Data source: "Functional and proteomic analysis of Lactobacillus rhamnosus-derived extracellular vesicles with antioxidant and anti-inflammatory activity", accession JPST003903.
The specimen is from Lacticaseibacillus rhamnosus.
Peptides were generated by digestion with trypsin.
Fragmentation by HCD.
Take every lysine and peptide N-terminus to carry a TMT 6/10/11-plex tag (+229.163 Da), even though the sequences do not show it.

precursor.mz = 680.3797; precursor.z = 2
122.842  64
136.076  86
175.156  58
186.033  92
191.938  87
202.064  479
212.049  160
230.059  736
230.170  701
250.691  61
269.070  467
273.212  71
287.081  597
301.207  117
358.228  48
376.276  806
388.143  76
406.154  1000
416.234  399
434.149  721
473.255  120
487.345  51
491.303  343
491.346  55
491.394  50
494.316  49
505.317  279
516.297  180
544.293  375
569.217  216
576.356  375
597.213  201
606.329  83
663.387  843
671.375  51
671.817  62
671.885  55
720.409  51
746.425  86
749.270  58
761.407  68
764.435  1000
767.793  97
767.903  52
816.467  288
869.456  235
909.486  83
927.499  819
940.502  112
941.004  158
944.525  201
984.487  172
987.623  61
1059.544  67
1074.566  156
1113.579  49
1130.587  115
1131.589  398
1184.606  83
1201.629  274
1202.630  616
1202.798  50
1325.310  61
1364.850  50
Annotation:
376.276  y1 +K
491.303  y2 +D
606.329  y3 +D
816.467  y5 +PI
944.525  y7 +GA
1059.544  y8 +N[Deamidated]
301.207  b1 +A
416.234  b2 +N[Deamidated]
473.255  b3 +G
544.293  b4 +A
869.456  b7 +PID
984.487  b8 +D
927.499  y7-NH3
273.212  a1
516.297  a4
671.375  precursor-H2O^2
230.170  whole tag
First choice: AN[Deamidated]GAPIDDK
Posterior probability: 0.99
Molecular formula: C53[13C]8H100N12[15N]2O20
Theoretical neutral mass: 1358.7447 Da
Bonds covered: 7 of 8
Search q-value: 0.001